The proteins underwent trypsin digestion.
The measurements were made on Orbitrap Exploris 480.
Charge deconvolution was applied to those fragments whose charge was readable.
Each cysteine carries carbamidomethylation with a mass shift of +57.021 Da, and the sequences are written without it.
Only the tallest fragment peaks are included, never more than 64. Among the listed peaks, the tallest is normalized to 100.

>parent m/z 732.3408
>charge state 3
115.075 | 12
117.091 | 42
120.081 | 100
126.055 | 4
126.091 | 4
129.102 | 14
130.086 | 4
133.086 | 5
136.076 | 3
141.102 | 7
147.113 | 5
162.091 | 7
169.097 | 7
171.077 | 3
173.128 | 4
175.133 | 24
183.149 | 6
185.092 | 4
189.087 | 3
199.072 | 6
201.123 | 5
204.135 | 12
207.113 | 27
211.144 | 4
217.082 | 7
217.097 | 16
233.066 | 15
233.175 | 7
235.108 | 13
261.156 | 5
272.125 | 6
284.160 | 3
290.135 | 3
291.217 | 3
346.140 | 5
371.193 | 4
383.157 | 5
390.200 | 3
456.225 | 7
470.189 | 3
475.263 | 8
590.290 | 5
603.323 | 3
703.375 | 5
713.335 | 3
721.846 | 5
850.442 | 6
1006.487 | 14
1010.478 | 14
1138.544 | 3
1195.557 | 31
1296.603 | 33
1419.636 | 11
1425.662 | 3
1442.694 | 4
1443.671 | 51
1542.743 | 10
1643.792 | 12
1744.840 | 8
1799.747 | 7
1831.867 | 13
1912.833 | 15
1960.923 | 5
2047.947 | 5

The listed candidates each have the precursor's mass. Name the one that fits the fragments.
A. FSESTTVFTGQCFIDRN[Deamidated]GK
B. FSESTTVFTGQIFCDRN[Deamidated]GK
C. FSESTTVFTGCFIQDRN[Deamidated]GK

A

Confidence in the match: 99%
Peak annotations: 120.081 -> Imm-F; 129.102 -> y1-H2O; 130.086 -> y1-NH3; 147.113 -> y1; 171.077 -> int ST-H2O; 173.128 -> int TV-CO; 189.087 -> int ST; 199.072 -> int SE-H2O; 201.123 -> int TV; 204.135 -> y2; 207.113 -> a2; 217.082 -> int SE; 217.097 -> b2-H2O; 235.108 -> b2; 272.125 -> int STT-H2O; 290.135 -> int STT; 346.140 -> b3-H2O; 475.263 -> y4; 590.290 -> y5; 703.375 -> y6; 713.335 -> y12-H2O^2; 850.442 -> y7; 1010.478 -> y8; 1138.544 -> y9; 1195.557 -> y10; 1296.603 -> y11; 1425.662 -> y12-H2O; 1443.671 -> y12; 1542.743 -> y13; 1643.792 -> y14; 1744.840 -> y15; 1831.867 -> y16; 1960.923 -> y17; 2047.947 -> y18